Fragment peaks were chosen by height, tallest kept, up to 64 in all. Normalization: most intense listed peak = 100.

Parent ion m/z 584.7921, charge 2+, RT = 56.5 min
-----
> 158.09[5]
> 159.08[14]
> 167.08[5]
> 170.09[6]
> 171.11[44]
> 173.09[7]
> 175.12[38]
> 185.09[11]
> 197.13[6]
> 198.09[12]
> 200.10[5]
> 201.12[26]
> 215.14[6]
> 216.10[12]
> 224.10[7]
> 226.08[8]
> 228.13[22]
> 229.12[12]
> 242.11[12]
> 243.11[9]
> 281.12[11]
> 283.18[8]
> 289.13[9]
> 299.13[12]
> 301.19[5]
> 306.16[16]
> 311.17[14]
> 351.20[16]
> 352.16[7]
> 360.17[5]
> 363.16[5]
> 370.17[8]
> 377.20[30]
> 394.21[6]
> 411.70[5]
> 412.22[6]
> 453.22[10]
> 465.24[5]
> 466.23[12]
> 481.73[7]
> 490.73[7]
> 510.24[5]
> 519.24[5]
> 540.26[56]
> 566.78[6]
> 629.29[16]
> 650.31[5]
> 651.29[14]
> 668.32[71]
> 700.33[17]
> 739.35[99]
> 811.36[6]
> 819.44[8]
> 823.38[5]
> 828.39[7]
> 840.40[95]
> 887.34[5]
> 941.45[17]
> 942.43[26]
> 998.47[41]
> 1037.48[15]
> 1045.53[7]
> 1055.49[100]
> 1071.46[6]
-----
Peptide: LGGTTAQYAMR
Posterior probability: 99%
Chemical formula: C49H81N15O16S
Precursor mass error: -0.9 ppm
Bond coverage: 10 of 10
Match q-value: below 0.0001
From protein: DNA-3-methyladenine glycosylase I (SPO1129, Q5LUC5)
Organism: Ruegeria pomeroyi
Observed mass: 1167.570 Da
Residues whose order the peaks leave open: none
Explained peaks: {"y1": 175.12, "y2": 306.16, "y3": 377.20, "y4": 540.26, "y5": 668.32, "y6": 739.35, "y7": 840.40, "y8": 941.45, "y9": 998.47, "y10": 1055.49, "b2": 171.11, "b3": 228.13, "y1-NH3": 158.09, "y2-NH3": 289.13, "y3-NH3": 360.17, "y5-NH3": 651.29, "y7-NH3": 823.38, "y7-H2O 2+": 411.70, "y9-H2O 2+": 490.73, "y10-H2O": 1037.48, "y10-H2O 2+": 519.24, "b4-H2O": 311.17, "b5-H2O": 412.22, "GT internal": 159.08, "TA internal": 173.09, "GGT-H2O internal": 198.09, "AQ internal": 200.10, "GGT internal": 216.10, "AQY internal": 363.16}
Another precursor seems to contribute: VENQAYDGFK [z=2] - b2 229.12, y3 351.20, y4 466.23, y5 629.29, y6 700.33, y7 828.39, y8 942.43, y9 1071.46

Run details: The study covers Alteromonas macleodii and Ruegeria pomeroyi DSS-3. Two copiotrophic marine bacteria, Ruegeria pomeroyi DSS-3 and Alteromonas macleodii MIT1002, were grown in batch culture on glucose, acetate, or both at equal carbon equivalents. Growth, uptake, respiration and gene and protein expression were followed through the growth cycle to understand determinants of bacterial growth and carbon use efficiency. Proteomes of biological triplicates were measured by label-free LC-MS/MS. Digestion protease: trypsin. Mass spectrometer: Orbitrap Fusion.